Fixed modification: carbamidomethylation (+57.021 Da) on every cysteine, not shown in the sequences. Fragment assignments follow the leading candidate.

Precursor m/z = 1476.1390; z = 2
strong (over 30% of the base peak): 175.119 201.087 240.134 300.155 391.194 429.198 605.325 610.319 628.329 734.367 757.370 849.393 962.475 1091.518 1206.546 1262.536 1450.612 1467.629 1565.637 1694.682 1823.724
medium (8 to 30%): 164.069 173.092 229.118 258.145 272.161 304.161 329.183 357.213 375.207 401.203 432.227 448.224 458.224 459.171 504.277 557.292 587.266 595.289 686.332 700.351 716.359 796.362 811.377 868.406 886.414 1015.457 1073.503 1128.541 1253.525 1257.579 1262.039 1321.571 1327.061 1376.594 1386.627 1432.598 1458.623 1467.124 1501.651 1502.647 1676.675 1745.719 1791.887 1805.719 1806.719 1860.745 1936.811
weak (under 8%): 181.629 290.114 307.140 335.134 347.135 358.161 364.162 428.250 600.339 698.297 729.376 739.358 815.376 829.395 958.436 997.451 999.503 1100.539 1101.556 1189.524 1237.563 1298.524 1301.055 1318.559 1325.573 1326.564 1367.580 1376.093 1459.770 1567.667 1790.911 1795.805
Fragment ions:
* 175.119 = y(1)+
* 304.161 = y(2)+
* 391.194 = y(3)+
* 504.277 = y(4)+
* 605.325 = y(5)+
* 734.367 = y(6)+
* 849.393 = y(7)+
* 962.475 = y(8)+
* 1091.518 = y(9)+
* 1206.546 = y(10)+
* 1321.571 = y(11)+
* 1450.612 = y(12)+
* 1565.637 = y(13)+
* 1694.682 = y(14)+
* 1823.724 = y(15)+
* 1936.811 = y(16)+
* 1262.039 = y(21)++
* 1326.564 = y(22)++
* 1376.093 = y(23)++
* 201.087 = b(2)+
* 300.155 = b(3)+
* 429.198 = b(4)+
* 557.292 = b(5)+
* 628.329 = b(6)+
* 757.370 = b(7)+
* 886.414 = b(8)+
* 1015.457 = b(9)+
* 1128.541 = b(10)+
* 1257.579 = b(11)+
* 1386.627 = b(12)+
* 1501.651 = b(13)+
* 1745.719 = b(15)+
* 1860.745 = b(16)+
* 716.359 = y(6)-H2O+
* 1073.503 = y(9)-H2O+
* 1189.524 = y(10)-NH3+
* 1432.598 = y(12)-H2O+
* 1676.675 = y(14)-H2O+
* 1805.719 = y(15)-H2O+
* 1253.525 = y(21)-NH3++
* 1367.580 = y(23)-NH3++
* 610.319 = b(6)-H2O+
* 739.358 = b(7)-H2O+
* 868.406 = b(8)-H2O+
* 997.451 = b(9)-H2O+
* 173.092 = a(2)+
* 272.161 = a(3)+
* 401.203 = a(4)+
* 600.339 = a(6)+
* 729.376 = a(7)+
* 1100.539 = a(10)+
* 1467.124 = precursor-H2O++
* 1467.629 = precursor-NH3++
* 229.118 = internal EV
* 240.134 = internal EK-H2O
* 258.145 = internal EK
* 329.183 = internal EKA
* 357.213 = internal VEK
* 358.161 = internal EVE
* 428.250 = internal VEKA
* 458.224 = internal EKAE
* 459.171 = internal AEEE
* 1262.536 = y(21)++ isotope
* 1327.061 = y(22)++ isotope
* 1376.594 = y(23)++ isotope
* 1502.647 = b(13)+ isotope
* 1806.719 = y(15)-H2O+ isotope
Putative peptide: AEVEKAEEELEEDEDDELDETLSER
Probability: 0.99
Modified residues: none; Elemental formula: C119H187N29O58; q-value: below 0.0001; Residues whose order the peaks leave open: A1-E2

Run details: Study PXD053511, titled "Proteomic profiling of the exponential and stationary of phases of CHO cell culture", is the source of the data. Origin (species): Cricetulus griseus. Recorded for this sample: strain: CHO-K1GS (non-antibody producing); material: cell pellet; medium: CD FortiCHO with 4 mM L-glutamine; treatment: cycloheximide before harvest; dose: 100 µg/ml for 5 min; time: 96 h (exponential phase). Cleaved with trypsin. The peptide ions were fragmented by HCD; the mass spectrometer was Orbitrap Eclipse.